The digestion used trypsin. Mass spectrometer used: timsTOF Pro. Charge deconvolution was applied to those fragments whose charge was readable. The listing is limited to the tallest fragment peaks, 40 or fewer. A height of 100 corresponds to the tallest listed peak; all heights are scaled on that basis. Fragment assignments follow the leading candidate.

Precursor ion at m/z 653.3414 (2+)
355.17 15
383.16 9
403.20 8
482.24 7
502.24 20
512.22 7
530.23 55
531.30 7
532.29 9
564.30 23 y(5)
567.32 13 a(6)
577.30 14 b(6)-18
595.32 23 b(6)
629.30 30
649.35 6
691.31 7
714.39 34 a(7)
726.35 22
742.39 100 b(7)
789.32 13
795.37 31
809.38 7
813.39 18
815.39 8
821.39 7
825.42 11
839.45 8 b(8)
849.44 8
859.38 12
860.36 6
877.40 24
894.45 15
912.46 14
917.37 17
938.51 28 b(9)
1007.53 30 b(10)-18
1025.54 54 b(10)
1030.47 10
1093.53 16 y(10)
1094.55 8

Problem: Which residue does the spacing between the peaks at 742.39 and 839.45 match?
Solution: With a residue mass of 97.05, proline (P) matches the gap of 97.06.

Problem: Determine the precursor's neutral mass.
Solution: A neutral mass of 1304.668 Da follows from (m/z − 1.00728) × 2.

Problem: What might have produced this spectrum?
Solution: IVGSTHFPVSVY (prob. 99%)